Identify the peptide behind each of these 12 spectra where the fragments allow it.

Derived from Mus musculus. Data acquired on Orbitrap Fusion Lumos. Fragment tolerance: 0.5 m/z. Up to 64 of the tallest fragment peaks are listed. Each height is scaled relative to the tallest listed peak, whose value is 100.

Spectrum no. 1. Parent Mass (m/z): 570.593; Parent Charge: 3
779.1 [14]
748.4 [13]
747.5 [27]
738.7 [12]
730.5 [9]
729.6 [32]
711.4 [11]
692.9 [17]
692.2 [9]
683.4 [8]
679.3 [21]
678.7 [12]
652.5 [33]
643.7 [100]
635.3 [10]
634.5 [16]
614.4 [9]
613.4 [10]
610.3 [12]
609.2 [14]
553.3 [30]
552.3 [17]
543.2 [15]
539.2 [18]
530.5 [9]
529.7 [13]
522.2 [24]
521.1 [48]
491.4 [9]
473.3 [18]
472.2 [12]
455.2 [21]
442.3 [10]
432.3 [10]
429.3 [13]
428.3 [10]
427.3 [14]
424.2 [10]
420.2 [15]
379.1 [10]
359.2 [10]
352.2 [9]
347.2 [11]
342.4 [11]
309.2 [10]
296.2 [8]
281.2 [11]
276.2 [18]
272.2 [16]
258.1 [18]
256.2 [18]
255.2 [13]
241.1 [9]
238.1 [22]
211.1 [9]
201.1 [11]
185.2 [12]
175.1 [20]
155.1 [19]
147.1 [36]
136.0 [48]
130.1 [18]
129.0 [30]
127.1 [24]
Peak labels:
y1	175.1
y2	272.2
y3	359.2
y6	747.5
y10++	643.7
b2	155.1
b5	424.2
y2-NH3	255.2
y13-H3PO4++	729.6
b3-H2O	238.1
b4-H2O	309.2
a2	127.1
y8-H3PO4++ or b9-H2O++	473.3
Y immonium	136.0
y6 iso1	748.4
Shortlist:
- GPTAPSRES(ph)PQYSPR (probable)

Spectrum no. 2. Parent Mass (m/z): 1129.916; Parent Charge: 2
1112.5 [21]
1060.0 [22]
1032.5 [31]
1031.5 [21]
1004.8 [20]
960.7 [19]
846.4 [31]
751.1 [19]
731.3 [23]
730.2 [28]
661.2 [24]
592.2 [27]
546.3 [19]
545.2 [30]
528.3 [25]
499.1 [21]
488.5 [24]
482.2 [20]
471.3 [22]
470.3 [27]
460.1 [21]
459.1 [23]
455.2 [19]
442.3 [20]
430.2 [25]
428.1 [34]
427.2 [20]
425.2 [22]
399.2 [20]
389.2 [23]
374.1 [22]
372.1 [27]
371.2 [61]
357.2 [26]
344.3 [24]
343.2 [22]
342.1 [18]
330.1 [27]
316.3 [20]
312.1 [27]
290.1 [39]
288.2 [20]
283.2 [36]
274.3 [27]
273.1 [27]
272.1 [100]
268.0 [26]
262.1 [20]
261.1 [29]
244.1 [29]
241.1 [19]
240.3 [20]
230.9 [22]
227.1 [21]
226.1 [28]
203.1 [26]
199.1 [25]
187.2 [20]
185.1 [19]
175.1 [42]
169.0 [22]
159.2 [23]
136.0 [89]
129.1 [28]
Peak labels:
y2	261.1
y5	592.2
b2	203.1
b3	290.1
b4	389.2
b10	1032.5
y1-H2O	129.1
y2-NH3	244.1
y6-H3PO4	661.2
b2-H2O	185.1
b3-H2O	272.1
b4-H2O	371.2
a2	175.1
Shortlist:
- MASVVPGQFDDADS(ph)S(ph)DSENK (likely)
- MASVVPGQFDDADS(ph)SDS(ph)ENK (unlikely)
The doubt is over which residue is modified.

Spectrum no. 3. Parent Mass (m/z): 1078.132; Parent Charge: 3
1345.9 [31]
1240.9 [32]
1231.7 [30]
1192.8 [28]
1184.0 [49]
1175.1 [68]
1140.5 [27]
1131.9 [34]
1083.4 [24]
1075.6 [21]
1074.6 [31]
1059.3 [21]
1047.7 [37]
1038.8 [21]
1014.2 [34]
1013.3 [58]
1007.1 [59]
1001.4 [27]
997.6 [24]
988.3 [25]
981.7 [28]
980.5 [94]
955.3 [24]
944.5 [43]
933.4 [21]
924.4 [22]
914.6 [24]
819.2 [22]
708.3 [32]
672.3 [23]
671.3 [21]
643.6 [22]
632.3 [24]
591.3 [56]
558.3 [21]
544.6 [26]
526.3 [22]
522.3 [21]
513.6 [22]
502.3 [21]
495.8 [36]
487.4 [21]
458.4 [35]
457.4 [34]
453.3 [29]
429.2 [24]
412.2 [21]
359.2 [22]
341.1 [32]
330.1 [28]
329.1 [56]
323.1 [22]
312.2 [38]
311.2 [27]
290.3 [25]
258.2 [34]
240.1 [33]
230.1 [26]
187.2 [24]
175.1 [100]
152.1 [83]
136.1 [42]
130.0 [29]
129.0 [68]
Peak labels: no ion series assigned
Shortlist: unassigned

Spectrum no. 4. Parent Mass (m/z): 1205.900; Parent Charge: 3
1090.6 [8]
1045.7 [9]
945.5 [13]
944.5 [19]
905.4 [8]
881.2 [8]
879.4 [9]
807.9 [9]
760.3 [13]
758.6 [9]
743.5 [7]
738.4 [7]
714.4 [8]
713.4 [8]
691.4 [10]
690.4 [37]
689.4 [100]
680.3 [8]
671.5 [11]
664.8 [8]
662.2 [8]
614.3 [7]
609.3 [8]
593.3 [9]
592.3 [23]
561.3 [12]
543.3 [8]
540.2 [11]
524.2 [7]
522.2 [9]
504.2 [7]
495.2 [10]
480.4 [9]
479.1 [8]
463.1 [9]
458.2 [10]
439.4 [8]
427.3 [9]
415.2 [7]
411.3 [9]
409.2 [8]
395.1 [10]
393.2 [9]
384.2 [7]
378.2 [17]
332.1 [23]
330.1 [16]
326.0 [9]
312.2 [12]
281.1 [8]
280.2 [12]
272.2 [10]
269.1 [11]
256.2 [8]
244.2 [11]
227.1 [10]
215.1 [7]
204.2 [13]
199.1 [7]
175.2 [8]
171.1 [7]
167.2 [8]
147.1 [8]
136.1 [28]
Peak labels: no ion series assigned
Shortlist: unassigned

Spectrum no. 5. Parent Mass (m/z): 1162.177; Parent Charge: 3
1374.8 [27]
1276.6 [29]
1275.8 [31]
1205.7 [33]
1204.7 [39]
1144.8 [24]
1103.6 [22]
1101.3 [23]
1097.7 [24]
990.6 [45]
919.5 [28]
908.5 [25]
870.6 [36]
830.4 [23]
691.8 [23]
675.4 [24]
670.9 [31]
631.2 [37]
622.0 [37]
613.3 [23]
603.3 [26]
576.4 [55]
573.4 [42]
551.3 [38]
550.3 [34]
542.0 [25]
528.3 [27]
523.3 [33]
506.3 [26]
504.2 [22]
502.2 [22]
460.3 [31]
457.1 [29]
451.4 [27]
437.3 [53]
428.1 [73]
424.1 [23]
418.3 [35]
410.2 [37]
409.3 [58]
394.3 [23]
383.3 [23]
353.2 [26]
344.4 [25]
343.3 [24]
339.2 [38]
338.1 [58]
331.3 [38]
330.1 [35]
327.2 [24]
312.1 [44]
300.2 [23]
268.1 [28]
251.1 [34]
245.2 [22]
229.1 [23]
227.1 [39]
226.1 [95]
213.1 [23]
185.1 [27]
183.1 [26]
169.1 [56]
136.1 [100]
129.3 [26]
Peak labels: no ion series assigned
Shortlist: unidentified

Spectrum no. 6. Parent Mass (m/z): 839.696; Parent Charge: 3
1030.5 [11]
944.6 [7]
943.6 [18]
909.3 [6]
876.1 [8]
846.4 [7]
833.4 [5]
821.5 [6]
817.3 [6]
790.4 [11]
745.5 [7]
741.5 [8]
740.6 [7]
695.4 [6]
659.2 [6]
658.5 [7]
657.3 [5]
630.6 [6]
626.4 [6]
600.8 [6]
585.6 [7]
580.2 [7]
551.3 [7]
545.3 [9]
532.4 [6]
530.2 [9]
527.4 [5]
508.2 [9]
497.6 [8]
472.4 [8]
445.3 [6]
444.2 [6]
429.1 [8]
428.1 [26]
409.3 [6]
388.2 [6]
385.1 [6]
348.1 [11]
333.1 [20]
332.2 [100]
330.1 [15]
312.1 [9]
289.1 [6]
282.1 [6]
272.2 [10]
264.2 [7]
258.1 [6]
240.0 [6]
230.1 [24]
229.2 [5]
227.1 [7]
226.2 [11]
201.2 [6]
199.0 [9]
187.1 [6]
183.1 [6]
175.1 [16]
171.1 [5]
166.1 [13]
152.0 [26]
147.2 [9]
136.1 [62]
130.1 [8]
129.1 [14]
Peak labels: no ion series assigned
Shortlist: unknown

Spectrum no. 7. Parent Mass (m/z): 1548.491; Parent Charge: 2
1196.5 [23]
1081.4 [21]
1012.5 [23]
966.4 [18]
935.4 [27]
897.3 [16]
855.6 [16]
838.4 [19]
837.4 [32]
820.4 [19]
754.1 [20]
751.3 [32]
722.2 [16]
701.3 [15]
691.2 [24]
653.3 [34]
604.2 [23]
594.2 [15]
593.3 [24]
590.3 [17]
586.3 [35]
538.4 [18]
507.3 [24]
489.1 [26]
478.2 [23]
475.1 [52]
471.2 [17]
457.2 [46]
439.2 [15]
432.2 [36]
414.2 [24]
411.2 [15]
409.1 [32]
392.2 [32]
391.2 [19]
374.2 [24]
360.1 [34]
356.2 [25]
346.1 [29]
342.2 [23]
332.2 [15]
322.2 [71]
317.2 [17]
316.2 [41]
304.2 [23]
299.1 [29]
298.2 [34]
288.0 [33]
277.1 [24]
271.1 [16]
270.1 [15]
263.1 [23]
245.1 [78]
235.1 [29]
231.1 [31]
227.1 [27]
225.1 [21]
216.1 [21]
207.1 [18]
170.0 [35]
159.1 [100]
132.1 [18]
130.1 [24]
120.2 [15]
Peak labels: no ion series assigned
Shortlist: no peptide assigned

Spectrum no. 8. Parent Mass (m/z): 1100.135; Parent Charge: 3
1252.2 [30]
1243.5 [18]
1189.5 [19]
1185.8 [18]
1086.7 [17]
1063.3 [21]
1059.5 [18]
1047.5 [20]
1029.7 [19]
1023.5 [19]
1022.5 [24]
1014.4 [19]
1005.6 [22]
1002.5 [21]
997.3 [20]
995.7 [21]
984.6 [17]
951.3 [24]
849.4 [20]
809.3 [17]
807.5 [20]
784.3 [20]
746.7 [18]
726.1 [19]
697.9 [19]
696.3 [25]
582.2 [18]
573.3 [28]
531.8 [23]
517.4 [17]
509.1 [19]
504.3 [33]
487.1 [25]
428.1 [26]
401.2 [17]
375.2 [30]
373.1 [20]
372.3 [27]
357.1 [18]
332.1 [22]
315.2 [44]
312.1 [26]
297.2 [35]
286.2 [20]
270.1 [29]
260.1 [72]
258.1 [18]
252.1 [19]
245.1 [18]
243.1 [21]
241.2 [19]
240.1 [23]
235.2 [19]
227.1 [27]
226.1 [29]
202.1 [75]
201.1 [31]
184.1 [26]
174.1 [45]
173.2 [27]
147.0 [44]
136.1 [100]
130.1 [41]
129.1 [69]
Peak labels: no ion series assigned
Shortlist: not identified

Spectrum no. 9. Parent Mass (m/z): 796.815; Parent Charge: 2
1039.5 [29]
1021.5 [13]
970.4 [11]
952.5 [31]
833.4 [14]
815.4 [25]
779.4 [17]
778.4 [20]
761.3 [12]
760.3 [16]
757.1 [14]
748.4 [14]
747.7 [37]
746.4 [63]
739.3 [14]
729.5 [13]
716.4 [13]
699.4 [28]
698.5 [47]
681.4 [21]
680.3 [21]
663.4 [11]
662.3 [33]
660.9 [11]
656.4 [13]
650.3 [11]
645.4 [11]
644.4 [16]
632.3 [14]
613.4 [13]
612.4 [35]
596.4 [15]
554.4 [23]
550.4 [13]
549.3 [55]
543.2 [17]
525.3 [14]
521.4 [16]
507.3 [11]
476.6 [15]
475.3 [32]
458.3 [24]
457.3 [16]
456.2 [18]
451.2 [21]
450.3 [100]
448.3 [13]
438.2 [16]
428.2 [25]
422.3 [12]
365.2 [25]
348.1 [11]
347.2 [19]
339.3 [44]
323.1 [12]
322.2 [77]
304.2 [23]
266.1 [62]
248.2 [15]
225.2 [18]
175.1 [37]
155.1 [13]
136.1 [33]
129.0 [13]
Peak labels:
y3	475.3
y6	746.4
y11++	681.4
b5	456.2
b6	543.2
b7	680.3
y3-NH3	458.3
y7-H3PO4	815.4
y8-H3PO4	952.5
y9-H3PO4	1039.5
b5-H2O	438.2
b6-H2O	525.3
b7-H2O	662.3
a5	428.2
y1 or b2	175.1
y5-NH3 or y11-H3PO4++	632.3
b13-H3PO4++ or y12-H3PO4++	660.9
parent-H3PO4++	747.7
Y immonium	136.1
b7-H2O iso1	663.4
Shortlist:
- SSGSHSHS(ph)PSSHYR (likely)
- SSGSHS(ph)HSPSSHYR (unlikely)
The doubt is over which residue is modified.

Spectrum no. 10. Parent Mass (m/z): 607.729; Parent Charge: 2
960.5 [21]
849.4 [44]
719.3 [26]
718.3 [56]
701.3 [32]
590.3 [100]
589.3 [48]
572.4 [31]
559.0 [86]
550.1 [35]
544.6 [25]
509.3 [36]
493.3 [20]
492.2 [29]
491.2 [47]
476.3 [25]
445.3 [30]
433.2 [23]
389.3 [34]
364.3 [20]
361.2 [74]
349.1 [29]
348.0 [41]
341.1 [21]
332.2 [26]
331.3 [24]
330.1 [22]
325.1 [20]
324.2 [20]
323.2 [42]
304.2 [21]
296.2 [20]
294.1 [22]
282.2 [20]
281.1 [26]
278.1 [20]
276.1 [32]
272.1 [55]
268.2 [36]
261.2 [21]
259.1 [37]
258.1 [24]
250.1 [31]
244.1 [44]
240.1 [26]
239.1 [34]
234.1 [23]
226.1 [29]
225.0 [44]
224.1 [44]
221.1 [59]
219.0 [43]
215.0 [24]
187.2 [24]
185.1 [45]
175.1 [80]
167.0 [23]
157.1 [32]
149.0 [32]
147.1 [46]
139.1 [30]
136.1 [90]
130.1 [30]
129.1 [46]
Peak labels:
y1	175.1
y2	304.2
y3	361.2
y4	476.3
y5	590.3
y6	718.3
y7	849.4
b2-H3PO4	167.0
b3-H3PO4	268.2
parent-H3PO4++	559.0
y6 iso1	719.3
Shortlist:
- S(ph)PTMQNDGER (probable)
- SPT(ph)MQNDGER (unlikely)
The doubt is over which residue is modified.

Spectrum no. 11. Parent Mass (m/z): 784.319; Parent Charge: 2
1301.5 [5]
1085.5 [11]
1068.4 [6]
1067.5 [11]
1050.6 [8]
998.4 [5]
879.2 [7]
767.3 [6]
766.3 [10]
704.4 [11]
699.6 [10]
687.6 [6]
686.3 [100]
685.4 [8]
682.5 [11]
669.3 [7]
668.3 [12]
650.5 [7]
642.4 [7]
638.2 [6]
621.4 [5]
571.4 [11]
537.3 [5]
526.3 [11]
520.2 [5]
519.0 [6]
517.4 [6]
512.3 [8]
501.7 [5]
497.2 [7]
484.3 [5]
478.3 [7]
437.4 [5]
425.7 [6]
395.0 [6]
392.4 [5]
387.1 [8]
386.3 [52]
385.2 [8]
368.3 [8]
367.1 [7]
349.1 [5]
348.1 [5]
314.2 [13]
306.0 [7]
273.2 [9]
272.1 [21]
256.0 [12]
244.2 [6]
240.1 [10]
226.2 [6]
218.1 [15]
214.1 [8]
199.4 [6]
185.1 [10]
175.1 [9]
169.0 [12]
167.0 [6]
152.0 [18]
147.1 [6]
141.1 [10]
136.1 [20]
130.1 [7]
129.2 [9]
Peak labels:
y1	147.1
y2	218.1
y4	386.3
y6	571.4
y7	699.6
b2	169.0
b3	256.0
b4	385.2
y1-H2O	129.2
y3-NH3	272.1
y4-H2O	368.3
y5-NH3	497.2
y7-NH3	682.5
y10-H3PO4	998.4
y11-H3PO4	1085.5
y13-H3PO4	1301.5
b4-H2O	367.1
a2	141.1
y4 iso1	387.1
Shortlist:
- APSESS(ph)DDQGQPAAK (possible)
- APSES(ph)SDDQGQPAAK (unlikely)
The doubt is over which residue is modified.

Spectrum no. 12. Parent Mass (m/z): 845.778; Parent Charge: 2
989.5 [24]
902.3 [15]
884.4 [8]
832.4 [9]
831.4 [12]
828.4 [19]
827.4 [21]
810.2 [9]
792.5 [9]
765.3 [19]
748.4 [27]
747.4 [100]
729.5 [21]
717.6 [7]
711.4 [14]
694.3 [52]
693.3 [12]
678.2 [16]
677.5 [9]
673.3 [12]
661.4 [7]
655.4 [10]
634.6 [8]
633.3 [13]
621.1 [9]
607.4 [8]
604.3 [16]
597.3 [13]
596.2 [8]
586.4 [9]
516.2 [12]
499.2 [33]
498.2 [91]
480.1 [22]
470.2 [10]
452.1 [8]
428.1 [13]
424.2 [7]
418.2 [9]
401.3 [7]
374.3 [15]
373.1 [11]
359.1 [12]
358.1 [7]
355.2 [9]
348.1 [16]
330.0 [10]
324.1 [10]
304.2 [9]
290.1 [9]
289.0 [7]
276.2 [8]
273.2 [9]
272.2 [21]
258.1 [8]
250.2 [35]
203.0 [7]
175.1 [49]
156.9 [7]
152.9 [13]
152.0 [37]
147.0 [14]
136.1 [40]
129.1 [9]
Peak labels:
y2	304.2
b3	290.1
b5	586.4
b6	673.3
b8	831.4
b9	902.3
b10	989.5
y3-NH3	374.3
y6-H3PO4	604.3
b3-H2O	272.2
b4-H3PO4	359.1
b9-H2O	884.4
a2	147.0
y1 or b2	175.1
Shortlist:
- SSDS(ph)ESASASS(ph)SGSER (unlikely)
- SSDS(ph)ESASASSS(ph)GSER (unlikely)
- SSDS(ph)ESASASSSGS(ph)ER (unlikely)
- SSDSES(ph)ASASS(ph)SGSER (unlikely)
The doubt is over which residue is modified.